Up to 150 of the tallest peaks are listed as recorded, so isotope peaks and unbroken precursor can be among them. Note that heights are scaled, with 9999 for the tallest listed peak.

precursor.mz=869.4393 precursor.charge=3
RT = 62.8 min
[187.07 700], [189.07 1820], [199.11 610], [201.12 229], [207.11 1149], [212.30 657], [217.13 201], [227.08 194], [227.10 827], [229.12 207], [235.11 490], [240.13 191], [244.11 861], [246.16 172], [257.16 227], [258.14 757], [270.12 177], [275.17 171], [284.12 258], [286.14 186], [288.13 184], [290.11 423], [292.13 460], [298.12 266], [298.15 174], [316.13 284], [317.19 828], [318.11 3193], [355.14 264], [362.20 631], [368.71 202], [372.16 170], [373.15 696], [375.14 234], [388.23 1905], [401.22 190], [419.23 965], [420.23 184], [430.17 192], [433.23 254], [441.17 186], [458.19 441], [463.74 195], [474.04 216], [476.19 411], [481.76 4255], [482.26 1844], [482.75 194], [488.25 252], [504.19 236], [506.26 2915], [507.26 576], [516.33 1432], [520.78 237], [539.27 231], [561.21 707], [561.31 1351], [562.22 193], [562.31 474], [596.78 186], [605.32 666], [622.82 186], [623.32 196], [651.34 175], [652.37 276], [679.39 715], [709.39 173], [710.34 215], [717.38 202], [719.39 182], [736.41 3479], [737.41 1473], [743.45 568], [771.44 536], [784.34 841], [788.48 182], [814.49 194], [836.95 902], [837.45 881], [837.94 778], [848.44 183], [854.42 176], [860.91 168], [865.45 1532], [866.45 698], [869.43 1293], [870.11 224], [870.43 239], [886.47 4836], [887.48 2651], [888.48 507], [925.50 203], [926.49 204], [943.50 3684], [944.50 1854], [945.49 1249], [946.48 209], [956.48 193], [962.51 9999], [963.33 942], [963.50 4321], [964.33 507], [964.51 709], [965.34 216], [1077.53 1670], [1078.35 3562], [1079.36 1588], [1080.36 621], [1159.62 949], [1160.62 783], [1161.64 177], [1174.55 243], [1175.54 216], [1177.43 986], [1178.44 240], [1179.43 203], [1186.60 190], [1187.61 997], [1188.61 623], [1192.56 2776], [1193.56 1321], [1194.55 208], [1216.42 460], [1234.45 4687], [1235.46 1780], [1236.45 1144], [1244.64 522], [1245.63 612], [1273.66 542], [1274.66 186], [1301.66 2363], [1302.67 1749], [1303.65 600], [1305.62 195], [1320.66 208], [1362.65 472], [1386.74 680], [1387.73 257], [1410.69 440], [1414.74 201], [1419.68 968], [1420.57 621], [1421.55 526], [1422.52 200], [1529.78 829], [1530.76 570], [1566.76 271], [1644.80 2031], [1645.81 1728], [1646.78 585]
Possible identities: no peptide assigned

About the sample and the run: The specimen is from Hyphomicrobium sp. MC8b. The sample: strain: MC8b; material: cells; medium: mineral minimal medium; time: exponential phase; genome: PRJEB40967. Enzyme: trypsin. What were the spectra measured on? Q Exactive HF.